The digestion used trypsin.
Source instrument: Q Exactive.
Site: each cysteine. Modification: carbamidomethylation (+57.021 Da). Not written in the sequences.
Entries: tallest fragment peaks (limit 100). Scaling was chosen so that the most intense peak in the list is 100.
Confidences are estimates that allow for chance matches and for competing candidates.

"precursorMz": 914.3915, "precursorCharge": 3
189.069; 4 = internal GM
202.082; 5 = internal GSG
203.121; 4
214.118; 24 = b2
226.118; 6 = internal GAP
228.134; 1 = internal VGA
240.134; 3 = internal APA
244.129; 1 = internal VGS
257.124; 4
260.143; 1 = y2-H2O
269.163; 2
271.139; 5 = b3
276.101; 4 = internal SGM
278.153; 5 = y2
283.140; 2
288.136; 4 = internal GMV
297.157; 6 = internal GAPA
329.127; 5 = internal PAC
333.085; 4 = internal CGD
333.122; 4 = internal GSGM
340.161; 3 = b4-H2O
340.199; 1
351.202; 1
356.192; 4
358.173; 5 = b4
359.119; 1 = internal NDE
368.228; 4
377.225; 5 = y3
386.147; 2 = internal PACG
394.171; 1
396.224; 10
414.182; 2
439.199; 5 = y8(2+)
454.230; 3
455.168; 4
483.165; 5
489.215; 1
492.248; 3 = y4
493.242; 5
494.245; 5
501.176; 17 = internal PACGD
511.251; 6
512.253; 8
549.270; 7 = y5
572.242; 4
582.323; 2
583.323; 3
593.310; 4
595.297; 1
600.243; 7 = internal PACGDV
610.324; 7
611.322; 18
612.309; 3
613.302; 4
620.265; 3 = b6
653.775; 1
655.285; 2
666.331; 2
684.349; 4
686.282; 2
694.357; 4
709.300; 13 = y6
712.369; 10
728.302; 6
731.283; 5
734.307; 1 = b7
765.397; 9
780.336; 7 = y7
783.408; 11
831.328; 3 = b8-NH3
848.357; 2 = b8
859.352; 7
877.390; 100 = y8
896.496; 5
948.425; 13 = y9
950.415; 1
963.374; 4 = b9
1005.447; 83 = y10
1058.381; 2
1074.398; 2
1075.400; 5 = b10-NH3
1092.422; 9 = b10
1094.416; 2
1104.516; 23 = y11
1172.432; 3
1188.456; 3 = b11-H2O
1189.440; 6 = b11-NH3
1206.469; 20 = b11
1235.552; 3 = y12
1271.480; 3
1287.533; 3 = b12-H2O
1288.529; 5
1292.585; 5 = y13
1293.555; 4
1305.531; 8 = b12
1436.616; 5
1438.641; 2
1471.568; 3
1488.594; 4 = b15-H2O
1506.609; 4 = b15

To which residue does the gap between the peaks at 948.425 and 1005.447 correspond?
Here the gap is 57.022, a match for glycine (G) with its residue mass of 57.021.

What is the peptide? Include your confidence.
NVGSFDNNDENVGSGMVGAPACGDVMK
How sure: 99%
Runners-up: none in contention